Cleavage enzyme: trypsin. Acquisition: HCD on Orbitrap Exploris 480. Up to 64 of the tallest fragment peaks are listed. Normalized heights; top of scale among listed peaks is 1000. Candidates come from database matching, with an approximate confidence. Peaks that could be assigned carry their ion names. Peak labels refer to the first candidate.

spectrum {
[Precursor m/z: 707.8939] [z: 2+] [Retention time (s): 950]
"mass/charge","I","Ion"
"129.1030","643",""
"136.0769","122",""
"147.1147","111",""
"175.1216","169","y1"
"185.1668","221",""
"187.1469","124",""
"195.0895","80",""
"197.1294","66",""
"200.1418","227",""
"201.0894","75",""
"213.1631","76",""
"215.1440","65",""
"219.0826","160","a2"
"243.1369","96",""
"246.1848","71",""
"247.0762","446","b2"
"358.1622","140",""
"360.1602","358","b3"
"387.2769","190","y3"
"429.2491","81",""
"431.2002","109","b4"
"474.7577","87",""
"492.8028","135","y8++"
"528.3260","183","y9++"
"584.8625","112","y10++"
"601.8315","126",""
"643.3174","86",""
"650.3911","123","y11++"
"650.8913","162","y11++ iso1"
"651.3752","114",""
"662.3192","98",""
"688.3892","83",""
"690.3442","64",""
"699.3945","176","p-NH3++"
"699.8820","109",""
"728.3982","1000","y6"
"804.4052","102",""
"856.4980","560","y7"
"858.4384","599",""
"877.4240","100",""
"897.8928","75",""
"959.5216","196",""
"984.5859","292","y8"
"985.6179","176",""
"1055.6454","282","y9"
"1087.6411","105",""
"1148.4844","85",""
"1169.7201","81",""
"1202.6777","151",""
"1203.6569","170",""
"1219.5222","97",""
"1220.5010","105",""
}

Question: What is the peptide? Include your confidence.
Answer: DMLAKKPEDVIR, probability 99%

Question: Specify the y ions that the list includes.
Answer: y1, y3, y6, y7, y8, y9, y10 and y11.